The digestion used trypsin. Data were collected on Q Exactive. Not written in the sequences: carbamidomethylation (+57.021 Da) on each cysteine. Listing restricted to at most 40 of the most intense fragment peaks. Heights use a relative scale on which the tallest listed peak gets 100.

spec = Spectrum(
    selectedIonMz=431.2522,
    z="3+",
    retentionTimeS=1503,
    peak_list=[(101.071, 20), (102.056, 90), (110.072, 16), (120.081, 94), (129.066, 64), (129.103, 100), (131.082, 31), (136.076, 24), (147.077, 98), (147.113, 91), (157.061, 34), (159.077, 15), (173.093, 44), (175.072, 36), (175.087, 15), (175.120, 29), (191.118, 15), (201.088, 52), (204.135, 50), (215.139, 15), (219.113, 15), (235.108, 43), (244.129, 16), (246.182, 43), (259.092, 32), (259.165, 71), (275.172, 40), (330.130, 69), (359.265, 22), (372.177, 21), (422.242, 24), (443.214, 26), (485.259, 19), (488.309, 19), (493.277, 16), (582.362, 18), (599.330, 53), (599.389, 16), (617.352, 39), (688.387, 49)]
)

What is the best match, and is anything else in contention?
KKQEITAAFAGK - 99%

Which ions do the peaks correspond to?
  101.071 immonium Q
  102.056 immonium E
  120.081 immonium F
  129.103 b(2) 2+
  147.113 y(1)
  204.135 y(2)
  244.129 internal TAA
  275.172 y(3)
  422.242 y(4)
  493.277 y(5)
Further peaks fit a co-eluting peptide: SSAEELVK/2 at m/z 431.73, with b(2) 175.072, y(2) 246.182, y(3) 359.265, y(4) 488.309, y(5) 617.352, y(6) 688.387